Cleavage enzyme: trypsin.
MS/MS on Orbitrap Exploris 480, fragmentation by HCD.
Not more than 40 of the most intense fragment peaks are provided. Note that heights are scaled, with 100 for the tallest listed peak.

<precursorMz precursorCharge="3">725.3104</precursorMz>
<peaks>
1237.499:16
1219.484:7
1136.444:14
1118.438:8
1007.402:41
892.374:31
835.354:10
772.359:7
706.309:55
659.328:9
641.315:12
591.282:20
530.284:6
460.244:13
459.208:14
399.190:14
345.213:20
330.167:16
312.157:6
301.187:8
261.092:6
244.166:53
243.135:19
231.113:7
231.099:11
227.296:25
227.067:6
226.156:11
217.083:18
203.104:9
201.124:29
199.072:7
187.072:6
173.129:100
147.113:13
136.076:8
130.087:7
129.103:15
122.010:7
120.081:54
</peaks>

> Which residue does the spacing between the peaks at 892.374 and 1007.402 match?
The gap is 115.028, which matches aspartate (D), residue mass 115.027.

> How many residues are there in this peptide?
Its length is 19 residues.

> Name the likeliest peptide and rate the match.
SLSELEMFTEDGEN(+0.98)MDTPK [confident, 98%]

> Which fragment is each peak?
y1 +K: 147.113
y2 +P: 244.166
y3 +T: 345.213
y4 +D: 460.244
y5 +M: 591.282
y6 +N(+0.98): 706.309
y7 +E: 835.354
y8 +G: 892.374
y9 +D: 1007.402
y10 +E: 1136.444
y11 +T: 1237.499
b2 +SL: 201.124
b5 +SEL: 530.284
b6 +E: 659.328
y1-H2O: 129.103
y1-NH3: 130.087
y2-H2O: 226.156
y10-H2O: 1118.438
y11-H2O: 1219.484
b4-H2O: 399.190
b6-H2O: 641.315
b7-H2O: 772.359
a2: 173.129
int(GE): 187.072
int(SE-H2O): 199.072
int(TE-CO): 203.104
int(SE): 217.083
int(TE): 231.099
int(EL): 243.135
int(EM): 261.092
int(LSE-H2O): 312.157
int(LSE): 330.167
int(SELE): 459.208
imm. F: 120.081

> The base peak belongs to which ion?
The peak at m/z 173.129 is a2: the first 2 residues (SL), charge 1+, minus CO.

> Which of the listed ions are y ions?
y1, y2, y3, y4, y5, y6, y7, y8, y9, y10 and y11.

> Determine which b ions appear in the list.
b2, b5 and b6.

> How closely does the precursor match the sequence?
The calculated m/z is 725.3099, so the error is +0.7 ppm.